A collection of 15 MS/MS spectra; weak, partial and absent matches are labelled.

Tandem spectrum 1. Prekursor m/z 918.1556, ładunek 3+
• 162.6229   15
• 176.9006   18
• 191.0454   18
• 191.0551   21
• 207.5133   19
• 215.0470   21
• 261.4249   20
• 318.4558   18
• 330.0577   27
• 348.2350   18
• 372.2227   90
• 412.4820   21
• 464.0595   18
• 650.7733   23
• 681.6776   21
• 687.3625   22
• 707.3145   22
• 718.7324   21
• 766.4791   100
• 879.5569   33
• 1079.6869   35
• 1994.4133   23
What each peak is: nothing assigned
Leading candidate: none found

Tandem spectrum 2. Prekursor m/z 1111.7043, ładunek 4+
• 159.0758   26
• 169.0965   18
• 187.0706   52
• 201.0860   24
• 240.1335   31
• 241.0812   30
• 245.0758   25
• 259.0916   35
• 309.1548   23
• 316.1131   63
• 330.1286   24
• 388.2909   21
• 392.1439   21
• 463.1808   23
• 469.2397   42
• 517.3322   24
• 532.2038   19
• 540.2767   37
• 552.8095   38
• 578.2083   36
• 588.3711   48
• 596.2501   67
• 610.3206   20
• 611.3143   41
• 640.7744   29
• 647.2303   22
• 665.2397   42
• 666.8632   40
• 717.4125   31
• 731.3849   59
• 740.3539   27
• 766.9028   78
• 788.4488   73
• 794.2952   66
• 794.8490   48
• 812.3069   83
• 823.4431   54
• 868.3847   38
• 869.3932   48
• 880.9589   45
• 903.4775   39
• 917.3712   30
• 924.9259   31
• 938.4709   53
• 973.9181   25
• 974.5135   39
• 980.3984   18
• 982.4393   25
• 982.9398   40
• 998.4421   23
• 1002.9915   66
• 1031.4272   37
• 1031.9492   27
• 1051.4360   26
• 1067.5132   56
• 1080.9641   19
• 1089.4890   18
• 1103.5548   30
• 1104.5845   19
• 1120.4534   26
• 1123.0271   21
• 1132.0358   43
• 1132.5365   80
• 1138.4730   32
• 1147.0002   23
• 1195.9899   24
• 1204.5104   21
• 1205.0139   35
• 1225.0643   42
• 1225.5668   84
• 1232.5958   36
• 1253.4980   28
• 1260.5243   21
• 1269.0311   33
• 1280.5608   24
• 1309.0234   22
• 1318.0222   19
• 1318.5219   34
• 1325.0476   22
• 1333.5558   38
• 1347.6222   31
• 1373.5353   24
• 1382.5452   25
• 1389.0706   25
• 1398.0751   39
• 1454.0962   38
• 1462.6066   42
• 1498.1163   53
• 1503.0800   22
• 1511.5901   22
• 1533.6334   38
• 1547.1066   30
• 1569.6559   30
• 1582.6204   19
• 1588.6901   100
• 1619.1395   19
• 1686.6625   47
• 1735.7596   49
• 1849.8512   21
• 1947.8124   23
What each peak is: y3 +KLK (388.2909), y4 +E (517.3322), y5 +A (588.3711), y6 +E (717.4125), y7 +A (788.4488), y8 +D (903.4775), y9 +A (974.5135), y10 +E (1103.5548), y11 +E (1232.5958), y12 +D (1347.6222), y15 +GS[Phospho]D (1686.6625), y16 2+ +F (917.3712), y17 2+ +L (973.9181), y18 2+ +D (1031.4272), y19 2+ +V (1080.9641), y21 2+ +DD (1195.9899), y22 2+ +D (1253.4980), y23 2+ +E (1318.0222), y24 2+ +E (1382.5452), y26 2+ +EE (1511.5901), y27 2+ +A (1547.1066), y28 2+ +A (1582.6204), y35 3+ (1260.5243), b2 +AD (187.0706), b3 +E (316.1131), b4 +F (463.1808), b5 +D (578.2083), b6 +S (665.2397), b7 +F (812.3069), b9 +PA (980.3984), b10 +A (1051.4360), b11 +S (1138.4730), y15-H3PO4 (1588.6901), y15-H3PO4 2+ (794.8490), y16-H3PO4 (1735.7596), y16-H3PO4 2+ (868.3847), y17-H3PO4 2+ (924.9259), y18-H3PO4 2+ (982.4393), y20-H3PO4 2+ (1089.4890), y21-H3PO4 2+ (1147.0002), y22-H3PO4 2+ (1204.5104), y23-H3PO4 2+ (1269.0311), y23-H2O 2+ (1309.0234), y24-H2O 2+ (1373.5353), y25-H3PO4 2+ (1398.0751), y26-NH3 2+ (1503.0800), y27-H3PO4 2+ (1498.1163), b6-H2O (647.2303), b7-H2O (794.2952), b11-H2O (1120.4534), b14-H2O (1333.5558), b16-H2O (1533.6334), a2 (159.0758), internal PA (169.0965), internal AE (201.0860), internal PAA (240.1335), internal EE-H2O (241.0812), internal DE (245.0758), internal EE (259.0916), internal AEE (330.1286), internal DEF (392.1439), internal PAASAA (469.2397), y18-H3PO4 2+ 13C (982.9398), y22-H3PO4 2+ 13C (1205.0139), y23 2+ 13C (1318.5219)
Leading candidate: ADEFDSFPAASAAAAEEEEDDDVDLFGS[Phospho]DDEEADAEAEKLK
Confidence in the match: 0.99

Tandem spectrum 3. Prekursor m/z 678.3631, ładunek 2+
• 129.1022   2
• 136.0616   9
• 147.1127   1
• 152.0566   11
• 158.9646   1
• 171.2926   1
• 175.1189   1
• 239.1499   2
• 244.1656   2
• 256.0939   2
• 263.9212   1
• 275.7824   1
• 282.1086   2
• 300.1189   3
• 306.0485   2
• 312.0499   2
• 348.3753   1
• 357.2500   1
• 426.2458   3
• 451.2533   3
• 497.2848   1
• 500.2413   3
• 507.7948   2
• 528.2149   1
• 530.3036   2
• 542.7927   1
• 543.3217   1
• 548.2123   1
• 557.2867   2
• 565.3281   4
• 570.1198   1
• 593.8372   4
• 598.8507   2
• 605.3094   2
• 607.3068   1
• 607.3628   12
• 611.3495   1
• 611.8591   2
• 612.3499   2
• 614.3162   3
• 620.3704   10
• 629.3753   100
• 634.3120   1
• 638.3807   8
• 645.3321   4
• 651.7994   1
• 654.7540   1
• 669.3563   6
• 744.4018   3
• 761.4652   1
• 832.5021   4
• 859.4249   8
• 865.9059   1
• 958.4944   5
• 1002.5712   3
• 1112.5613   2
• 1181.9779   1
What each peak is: y1 +K (147.1127), y2 +P (244.1656), y3 +L (357.2500), y6 +TFR (761.4652), y7 +A (832.5021), b8 2+ (500.2413), b9 +L (1112.5613), b10 2+ +P (605.3094), y1-H2O (129.1022), y9-H3PO4 (1002.5712), b2-NH3 (239.1499), b4-H3PO4 (426.2458), b5-H3PO4 (497.2848), b8-H3PO4 2+ (451.2533), b9-H3PO4 2+ (507.7948), p-H3PO4 2+ (629.3753), p-H2O 2+ (669.3563)
Leading candidate: VRT[Phospho]SATFRLPK
Confidence in the match: 0.80
Also possible: VRTS[Phospho]ATFRLPK (prob. 0.15)

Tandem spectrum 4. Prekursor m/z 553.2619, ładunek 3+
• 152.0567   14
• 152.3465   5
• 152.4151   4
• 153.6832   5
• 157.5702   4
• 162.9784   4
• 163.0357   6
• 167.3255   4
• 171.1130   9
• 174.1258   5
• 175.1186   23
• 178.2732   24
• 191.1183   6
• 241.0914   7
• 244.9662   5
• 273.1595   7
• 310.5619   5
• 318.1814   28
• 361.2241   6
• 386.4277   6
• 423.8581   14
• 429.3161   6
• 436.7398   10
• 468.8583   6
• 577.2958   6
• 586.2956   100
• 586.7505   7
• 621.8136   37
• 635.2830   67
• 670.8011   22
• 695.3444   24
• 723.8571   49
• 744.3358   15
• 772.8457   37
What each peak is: y1 +R (175.1186), y10 2+ (586.7505), y11 2+ +P (635.2830), y12 2+ +A (670.8011), y13 2+ +F (744.3358), y14 2+ +G (772.8457), b2 +LG (171.1130), b3 +F (318.1814), y8-H3PO4 2+ (436.7398), y11-H3PO4 2+ (586.2956), y12-H3PO4 2+ (621.8136), y13-H3PO4 2+ (695.3444), y14-H3PO4 2+ (723.8571)
Leading candidate: LGFAPSDAASRS[Phospho]KDR
Confidence in the match: 0.50
Also possible: LGFAPSDAAS[Phospho]RSKDR (prob. 0.40); LGFAPS[Phospho]DAASRSKDR (prob. 0.10)

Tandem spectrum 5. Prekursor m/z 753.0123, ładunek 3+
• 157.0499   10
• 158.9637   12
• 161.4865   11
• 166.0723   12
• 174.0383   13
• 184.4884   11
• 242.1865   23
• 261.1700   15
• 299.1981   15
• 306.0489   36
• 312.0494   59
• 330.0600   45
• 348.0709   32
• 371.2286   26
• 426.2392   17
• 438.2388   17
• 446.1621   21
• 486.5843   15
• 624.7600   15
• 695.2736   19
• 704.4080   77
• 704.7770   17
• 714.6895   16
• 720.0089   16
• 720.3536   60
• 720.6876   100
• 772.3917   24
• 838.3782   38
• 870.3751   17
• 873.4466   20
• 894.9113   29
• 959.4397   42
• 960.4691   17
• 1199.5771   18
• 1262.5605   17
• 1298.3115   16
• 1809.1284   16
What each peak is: nothing assigned
Leading candidate: not identified

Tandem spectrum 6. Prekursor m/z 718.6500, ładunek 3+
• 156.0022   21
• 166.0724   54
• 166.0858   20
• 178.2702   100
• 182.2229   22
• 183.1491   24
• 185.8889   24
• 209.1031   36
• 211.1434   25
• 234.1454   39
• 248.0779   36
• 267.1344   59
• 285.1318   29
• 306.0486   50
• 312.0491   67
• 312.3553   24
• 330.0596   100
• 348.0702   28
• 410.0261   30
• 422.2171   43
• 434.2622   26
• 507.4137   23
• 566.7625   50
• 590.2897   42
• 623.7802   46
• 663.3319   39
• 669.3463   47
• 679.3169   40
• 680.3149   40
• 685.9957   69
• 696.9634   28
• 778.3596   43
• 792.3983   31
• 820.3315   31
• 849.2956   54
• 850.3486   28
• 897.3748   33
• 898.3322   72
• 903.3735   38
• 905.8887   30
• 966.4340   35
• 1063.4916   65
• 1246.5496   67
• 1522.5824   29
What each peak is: y2 +SK (234.1454), y4 +SI (434.2622), y6 +ND (663.3319), y7 +D (778.3596), y9 +ST (966.4340), y10 +P (1063.4916), b2 +AH (209.1031), b4 +NV (422.2171), y11-H3PO4 2+ (566.7625), y12-H3PO4 (1246.5496), y12-H3PO4 2+ (623.7802), b7-H2O (679.3169), b8-H2O (792.3983), p-H3PO4 3+ (685.9957)
Leading candidate: AHNVSTSINS[Phospho]PSTDNDSISK
Confidence in the match: 0.90

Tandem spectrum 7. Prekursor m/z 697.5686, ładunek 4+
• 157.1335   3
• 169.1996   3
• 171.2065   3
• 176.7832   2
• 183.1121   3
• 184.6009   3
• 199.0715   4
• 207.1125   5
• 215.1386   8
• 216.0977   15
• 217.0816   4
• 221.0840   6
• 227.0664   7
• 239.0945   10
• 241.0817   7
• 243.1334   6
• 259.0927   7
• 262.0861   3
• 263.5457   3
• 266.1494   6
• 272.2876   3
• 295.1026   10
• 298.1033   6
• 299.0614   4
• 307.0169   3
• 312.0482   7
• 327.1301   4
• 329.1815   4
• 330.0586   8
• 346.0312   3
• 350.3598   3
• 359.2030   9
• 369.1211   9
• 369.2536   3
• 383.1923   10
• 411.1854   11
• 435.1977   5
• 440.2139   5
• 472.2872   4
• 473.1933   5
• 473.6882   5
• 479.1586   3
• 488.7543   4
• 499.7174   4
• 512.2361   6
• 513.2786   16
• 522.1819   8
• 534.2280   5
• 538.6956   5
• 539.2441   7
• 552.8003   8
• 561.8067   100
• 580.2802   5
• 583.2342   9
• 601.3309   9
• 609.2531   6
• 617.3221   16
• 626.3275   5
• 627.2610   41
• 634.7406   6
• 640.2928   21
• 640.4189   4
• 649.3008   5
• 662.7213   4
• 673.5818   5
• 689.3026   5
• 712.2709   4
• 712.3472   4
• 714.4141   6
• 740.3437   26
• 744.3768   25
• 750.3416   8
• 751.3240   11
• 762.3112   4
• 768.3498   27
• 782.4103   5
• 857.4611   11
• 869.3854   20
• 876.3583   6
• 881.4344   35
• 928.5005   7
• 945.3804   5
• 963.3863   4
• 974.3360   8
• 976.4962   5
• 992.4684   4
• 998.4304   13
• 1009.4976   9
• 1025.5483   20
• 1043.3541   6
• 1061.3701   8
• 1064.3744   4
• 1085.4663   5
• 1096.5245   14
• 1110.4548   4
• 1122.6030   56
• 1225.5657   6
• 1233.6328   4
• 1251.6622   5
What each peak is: nothing assigned
Leading candidate: unassigned

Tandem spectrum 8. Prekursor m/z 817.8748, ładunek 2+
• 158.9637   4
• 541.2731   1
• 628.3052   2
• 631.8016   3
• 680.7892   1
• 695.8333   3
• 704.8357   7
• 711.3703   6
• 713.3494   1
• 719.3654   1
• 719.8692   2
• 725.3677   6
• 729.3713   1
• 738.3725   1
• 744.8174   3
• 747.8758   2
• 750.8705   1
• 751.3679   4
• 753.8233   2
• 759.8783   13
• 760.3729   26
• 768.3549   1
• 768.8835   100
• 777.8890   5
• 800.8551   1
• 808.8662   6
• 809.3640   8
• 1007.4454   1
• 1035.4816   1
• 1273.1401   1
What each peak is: nothing assigned
Leading candidate: unidentified

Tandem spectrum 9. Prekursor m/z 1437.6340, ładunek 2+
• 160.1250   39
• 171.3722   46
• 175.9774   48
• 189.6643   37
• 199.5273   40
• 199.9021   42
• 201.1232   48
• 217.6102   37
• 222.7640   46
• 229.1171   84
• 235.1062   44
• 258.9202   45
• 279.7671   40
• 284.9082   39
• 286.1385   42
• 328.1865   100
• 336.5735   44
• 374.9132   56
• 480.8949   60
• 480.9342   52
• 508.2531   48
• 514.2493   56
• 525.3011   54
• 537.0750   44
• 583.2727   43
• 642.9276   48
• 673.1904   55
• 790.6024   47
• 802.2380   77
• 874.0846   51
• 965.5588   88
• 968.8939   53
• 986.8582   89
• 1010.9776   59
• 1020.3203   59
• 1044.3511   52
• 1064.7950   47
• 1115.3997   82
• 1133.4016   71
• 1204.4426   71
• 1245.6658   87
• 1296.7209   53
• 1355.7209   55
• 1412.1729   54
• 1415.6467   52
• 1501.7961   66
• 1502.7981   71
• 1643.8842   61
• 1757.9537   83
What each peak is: nothing assigned
Leading candidate: no confident match

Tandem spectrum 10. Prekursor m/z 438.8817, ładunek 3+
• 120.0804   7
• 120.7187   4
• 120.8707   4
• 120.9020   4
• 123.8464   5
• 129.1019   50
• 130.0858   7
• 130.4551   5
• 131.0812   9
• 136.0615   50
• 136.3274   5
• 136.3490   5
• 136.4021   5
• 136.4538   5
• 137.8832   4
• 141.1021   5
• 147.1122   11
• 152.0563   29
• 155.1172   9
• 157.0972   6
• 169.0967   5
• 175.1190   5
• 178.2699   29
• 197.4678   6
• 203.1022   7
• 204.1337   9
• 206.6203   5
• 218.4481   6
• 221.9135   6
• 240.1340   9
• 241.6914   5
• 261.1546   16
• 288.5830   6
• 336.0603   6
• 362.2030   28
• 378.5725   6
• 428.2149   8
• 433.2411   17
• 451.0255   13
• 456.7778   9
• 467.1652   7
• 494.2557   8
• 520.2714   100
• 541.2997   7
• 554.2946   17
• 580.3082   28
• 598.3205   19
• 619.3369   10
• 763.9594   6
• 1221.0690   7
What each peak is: y1 +K (147.1122), y2 +G (204.1337), y3 +G (261.1546), y3 2+ (131.0812), y4 +T (362.2030), y5 +A (433.2411), y6 +S (520.2714), y7 +V (619.3369), y1-H2O (129.1019), y1-NH3 (130.0858), b2-H2O (240.1340), b4-H3PO4 (428.2149), b5-H3PO4 (541.2997), b6-H3PO4 (598.3205)
Leading candidate: KETS[Phospho]IGVSATGGK
Confidence in the match: 0.75
Also possible: KET[Phospho]SIGVSATGGK (prob. 0.25)

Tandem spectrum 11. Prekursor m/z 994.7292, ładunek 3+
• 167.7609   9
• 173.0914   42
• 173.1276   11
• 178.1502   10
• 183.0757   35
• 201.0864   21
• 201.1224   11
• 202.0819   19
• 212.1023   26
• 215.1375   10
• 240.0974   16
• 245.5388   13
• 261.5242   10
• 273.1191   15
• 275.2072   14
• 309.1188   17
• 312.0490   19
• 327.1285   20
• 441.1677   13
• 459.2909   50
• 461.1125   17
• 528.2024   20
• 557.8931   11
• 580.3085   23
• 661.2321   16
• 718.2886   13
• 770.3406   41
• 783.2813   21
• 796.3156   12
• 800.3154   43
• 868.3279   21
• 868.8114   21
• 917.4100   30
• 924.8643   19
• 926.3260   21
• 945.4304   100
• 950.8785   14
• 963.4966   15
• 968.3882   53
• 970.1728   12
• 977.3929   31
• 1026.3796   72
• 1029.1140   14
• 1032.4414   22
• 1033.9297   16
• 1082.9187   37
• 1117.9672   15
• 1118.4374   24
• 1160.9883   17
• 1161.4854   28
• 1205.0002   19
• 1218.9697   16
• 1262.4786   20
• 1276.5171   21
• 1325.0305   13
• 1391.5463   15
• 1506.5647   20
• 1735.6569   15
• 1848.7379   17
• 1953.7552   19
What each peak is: y2 +KK (275.2072), y4 +PS (459.2909), y7 +GSS[Phospho] (770.3406), y8 +F (917.4100), y9 +D (1032.4414), y10 +E (1161.4854), y11 +D (1276.5171), y12 +D (1391.5463), y13 +D (1506.5647), y15 2+ +DD (868.8114), y16 2+ +D (926.3260), y18 2+ +SL (1026.3796), y19 2+ +I (1082.9187), y20 2+ +A (1118.4374), y22 2+ +SN (1218.9697), y23 2+ +S (1262.4786), b2 +EA (201.0864), y18-H3PO4 (1953.7552), y18-H3PO4 2+ (977.3929), y19-H3PO4 2+ (1033.9297), b2-H2O (183.0757), b3-H2O (240.0974), b4-H2O (327.1285), b5-H2O (441.1677), b6-H2O (528.2024), b9-H2O (800.3154), a2 (173.0914), internal IS-CO (173.1276), internal IS (201.1224), internal SN (202.0819), internal SNA (273.1191), internal DDDD (461.1125)
Leading candidate: EAGSNSSNAISLDDDDDDEDFGSS[Phospho]PSKK
Confidence in the match: 0.90
Also possible: EAGSNSSNAISLDDDDDDEDFGS[Phospho]SPSKK (prob. 0.10)

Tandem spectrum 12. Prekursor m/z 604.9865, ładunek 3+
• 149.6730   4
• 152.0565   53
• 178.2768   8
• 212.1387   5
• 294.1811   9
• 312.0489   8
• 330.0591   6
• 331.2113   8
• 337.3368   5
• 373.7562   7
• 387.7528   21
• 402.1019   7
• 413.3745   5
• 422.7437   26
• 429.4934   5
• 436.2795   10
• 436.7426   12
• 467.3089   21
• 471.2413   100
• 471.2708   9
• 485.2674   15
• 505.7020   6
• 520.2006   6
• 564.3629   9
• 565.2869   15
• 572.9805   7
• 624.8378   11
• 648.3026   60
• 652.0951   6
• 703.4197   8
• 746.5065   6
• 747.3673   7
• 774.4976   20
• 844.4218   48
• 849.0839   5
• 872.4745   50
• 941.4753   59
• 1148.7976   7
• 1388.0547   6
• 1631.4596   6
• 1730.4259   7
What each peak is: nothing assigned
Leading candidate: no confident match

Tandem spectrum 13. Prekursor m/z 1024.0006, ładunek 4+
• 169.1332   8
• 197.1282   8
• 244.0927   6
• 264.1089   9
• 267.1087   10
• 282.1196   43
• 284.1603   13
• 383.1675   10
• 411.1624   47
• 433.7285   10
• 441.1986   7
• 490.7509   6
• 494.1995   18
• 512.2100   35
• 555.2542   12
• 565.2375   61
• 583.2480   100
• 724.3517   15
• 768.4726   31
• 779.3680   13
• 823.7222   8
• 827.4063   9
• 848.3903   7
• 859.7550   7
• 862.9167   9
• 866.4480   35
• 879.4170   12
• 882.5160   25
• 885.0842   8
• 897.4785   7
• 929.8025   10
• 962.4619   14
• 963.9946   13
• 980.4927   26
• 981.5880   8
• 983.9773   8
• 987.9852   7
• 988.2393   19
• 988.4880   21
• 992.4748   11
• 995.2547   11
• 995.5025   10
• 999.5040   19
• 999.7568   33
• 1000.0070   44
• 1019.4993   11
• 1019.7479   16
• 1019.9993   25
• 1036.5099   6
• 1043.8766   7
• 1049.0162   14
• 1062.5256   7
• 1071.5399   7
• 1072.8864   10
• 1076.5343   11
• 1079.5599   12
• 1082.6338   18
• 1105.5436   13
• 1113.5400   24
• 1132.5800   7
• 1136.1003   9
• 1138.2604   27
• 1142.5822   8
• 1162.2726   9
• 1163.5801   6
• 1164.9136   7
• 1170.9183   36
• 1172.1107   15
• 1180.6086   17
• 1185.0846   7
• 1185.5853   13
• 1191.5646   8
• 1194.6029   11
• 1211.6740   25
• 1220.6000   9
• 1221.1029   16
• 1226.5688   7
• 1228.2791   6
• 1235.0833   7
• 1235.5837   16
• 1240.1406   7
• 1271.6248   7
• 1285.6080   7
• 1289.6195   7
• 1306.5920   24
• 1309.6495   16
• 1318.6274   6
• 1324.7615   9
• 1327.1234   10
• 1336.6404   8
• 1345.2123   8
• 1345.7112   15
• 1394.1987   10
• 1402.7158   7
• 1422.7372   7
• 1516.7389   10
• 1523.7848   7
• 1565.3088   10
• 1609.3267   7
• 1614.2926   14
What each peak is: y7 (866.4480), y7 2+ (433.7285), y8 +N (980.4927), y8 2+ (490.7509), y9 +V (1079.5599), y10 +T (1180.6086), y11 +E (1309.6495), y12 +I (1422.7372), y13 +T (1523.7848), y21 2+ (1185.0846), y22 2+ +A (1220.6000), y23 3+ +H (859.7550), y25 2+ +PL (1394.1987), y25 3+ (929.8025), y30 3+ (1105.5436), y33 3+ +APV (1194.6029), y34 3+ +T (1228.2791), y36 4+ +HE (987.9852), b3 +SGH (282.1196), b4 +E (411.1624), b5 +T (512.2100), b6 +A (583.2480), b8 +PV (779.3680), b11 +SPV (1062.5256), b12 +E (1191.5646), b13 +D (1306.5920), b15 +PL (1516.7389), b17 2+ +HA (862.9167), b20 2+ +STA (992.4748), b21 2+ +L (1049.0162), b22 2+ +E (1113.5400), b24 2+ +NE (1235.0833), b24 3+ (823.7222), b25 2+ +T (1285.6080), y7-H3PO4 (768.4726), y8-H3PO4 (882.5160), y9-H3PO4 (981.5880), y10-H3PO4 (1082.6338), y10-NH3 (1163.5801), y11-H3PO4 (1211.6740), y12-H3PO4 (1324.7615), y21-H3PO4 2+ (1136.1003), y23-H3PO4 2+ (1240.1406), y25-H3PO4 2+ (1345.2123), y26-H3PO4 2+ (1402.7158), y29-H3PO4 2+ (1565.3088), b3-H2O (264.1089), b5-H2O (494.1995), b6-H2O (565.2375), b9-H2O (848.3903), b24-NH3 2+ (1226.5688), b26-H2O 2+ (1327.1234), a4 (383.1675), a6 (555.2542), p-H3PO4 4+ (999.5040), p-H2O 4+ (1019.4993), p-NH3 4+ (1019.7479), internal PV-CO (169.1332), internal PV (197.1282), internal EN (244.0927), internal HE (267.1087), internal PVS (284.1603), internal PVED (441.1986), y36 4+ 13C (988.2393), y36 4+ 13C2 (988.4880), p-H3PO4 4+ 13C (999.7568), p-H3PO4 4+ 13C2 (1000.0070), p-NH3 4+ 13C (1019.9993), y21 2+ 13C (1185.5853), y22 2+ 13C (1221.1029), b24 2+ 13C (1235.5837), y25-H3PO4 2+ 13C (1345.7112)
Leading candidate: SGHETAPVSPVEDPLHASTALENETTIETVNPSVRS[Phospho]LK
Confidence in the match: 0.75
Also possible: SGHETAPVSPVEDPLHASTALENETTIETVNPS[Phospho]VRSLK (prob. 0.25)

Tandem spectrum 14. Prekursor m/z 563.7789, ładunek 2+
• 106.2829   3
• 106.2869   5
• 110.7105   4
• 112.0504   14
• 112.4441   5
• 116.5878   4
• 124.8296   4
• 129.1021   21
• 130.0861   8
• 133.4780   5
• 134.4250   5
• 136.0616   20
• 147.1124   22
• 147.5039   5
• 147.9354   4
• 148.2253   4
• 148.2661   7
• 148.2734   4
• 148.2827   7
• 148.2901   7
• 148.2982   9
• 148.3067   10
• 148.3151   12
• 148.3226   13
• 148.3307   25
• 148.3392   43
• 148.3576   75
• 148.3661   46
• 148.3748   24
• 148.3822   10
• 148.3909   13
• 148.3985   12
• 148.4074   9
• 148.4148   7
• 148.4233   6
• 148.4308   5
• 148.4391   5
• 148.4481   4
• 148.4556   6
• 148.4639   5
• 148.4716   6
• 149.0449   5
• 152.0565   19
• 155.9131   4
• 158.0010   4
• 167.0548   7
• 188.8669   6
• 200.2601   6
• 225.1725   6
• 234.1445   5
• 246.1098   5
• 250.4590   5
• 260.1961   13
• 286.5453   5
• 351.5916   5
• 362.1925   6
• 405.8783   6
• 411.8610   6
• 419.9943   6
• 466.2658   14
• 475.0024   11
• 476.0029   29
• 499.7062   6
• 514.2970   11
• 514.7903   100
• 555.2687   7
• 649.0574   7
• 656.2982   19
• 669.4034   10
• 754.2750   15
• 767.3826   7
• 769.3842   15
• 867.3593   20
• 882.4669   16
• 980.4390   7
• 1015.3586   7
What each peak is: nothing assigned
Leading candidate: unassigned

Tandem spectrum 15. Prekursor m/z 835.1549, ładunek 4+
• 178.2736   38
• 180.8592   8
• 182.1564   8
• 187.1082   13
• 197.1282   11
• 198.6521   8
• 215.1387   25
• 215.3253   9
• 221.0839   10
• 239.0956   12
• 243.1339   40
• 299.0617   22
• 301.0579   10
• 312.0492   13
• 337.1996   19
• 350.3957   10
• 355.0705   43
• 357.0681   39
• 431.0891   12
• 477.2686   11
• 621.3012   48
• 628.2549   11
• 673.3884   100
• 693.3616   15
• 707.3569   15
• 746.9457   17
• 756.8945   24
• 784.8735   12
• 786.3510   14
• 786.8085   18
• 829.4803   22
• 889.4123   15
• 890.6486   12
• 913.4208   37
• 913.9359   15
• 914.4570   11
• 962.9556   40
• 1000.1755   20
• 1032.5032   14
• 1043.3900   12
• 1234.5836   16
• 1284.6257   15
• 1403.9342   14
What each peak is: nothing assigned
Leading candidate: unidentified

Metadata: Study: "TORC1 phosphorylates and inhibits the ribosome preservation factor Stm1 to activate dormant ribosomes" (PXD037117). Species listed for the study: Saccharomyces cerevisiae and Homo sapiens. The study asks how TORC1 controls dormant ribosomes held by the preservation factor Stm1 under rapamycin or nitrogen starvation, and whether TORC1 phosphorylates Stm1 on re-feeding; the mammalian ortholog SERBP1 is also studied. The instrument in this experiment was Orbitrap Fusion Lumos.